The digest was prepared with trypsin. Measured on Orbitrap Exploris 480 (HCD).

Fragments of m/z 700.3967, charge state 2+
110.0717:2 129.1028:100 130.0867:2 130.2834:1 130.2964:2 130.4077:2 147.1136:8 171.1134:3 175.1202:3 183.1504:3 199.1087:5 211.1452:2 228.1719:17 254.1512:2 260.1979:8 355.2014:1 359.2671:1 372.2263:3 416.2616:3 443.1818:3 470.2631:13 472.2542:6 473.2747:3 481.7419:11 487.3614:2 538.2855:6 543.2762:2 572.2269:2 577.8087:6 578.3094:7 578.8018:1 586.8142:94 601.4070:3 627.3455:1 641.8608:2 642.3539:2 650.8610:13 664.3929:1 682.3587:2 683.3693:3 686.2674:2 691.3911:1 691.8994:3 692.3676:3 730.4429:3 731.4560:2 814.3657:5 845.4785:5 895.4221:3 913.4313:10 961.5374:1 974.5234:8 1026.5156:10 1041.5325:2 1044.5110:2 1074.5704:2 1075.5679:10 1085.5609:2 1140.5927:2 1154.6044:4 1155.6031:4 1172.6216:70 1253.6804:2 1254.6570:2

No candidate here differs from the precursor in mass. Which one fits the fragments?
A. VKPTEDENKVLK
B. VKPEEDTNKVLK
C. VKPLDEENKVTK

Answer: A

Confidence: near certain
Fragment ions:
147.1136  y1 +K
260.1979  y2 +L
359.2671  y3 +V
487.3614  y4 +K
601.4070  y5 +N
730.4429  y6 +E
845.4785  y7 +D
974.5234  y8 +E
1075.5679  y9 +T
538.2855  y9²⁺
1172.6216  y10 +P
586.8142  y10²⁺
650.8610  y11²⁺ +K
228.1719  b2 +VK
913.4313  b8
1041.5325  b9 +K
1140.5927  b10 +V
1253.6804  b11 +L
627.3455  b11²⁺
129.1028  y1-H2O
130.0867  y1-NH3
1154.6044  y10-H2O
1155.6031  y10-NH3
577.8087  y10-H2O²⁺
641.8608  y11-H2O²⁺
642.3539  y11-NH3²⁺
211.1452  b2-NH3
895.4221  b8-H2O
691.3911  precursor-H2O²⁺
171.1134  int PT-CO
199.1087  int PT
443.1818  int PTED
572.2269  int PTEDE
686.2674  int PTEDEN
578.3094  y10-H2O²⁺ 13C